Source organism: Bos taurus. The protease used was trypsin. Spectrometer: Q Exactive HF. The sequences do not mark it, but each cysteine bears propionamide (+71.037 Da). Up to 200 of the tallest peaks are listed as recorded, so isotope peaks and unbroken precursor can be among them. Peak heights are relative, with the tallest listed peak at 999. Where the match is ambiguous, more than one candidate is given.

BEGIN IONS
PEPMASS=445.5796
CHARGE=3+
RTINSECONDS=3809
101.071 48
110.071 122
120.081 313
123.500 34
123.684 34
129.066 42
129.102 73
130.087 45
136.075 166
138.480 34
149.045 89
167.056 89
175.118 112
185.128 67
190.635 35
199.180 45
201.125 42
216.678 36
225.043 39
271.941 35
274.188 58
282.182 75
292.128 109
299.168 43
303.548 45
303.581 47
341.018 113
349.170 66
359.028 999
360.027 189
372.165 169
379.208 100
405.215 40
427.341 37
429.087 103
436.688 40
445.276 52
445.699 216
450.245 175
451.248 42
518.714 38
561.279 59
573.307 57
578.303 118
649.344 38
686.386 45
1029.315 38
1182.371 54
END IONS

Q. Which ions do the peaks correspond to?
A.
175.118 → y1 +R
379.208 → y3 +GF
450.245 → y4 +A
578.303 → y5 +Q
649.344 → y6 +A
292.128 → b2 +YQ
405.215 → b3 +I
573.307 → b5 +PA
686.386 → b6 +L
561.279 → y5-NH3
282.182 → internal IPA
101.071 → imm Q
120.081 → imm F
136.075 → imm Y
451.248 → y4 isotope

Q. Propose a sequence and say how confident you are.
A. YQIPALAQAGFR (99%)

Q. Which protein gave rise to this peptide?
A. Epoxide hydrolase 2 (EPHX2, F6QS88), residues 302 to 313.

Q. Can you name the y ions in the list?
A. y1, y3, y4, y5 and y6.

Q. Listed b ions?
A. b2, b3, b5 and b6.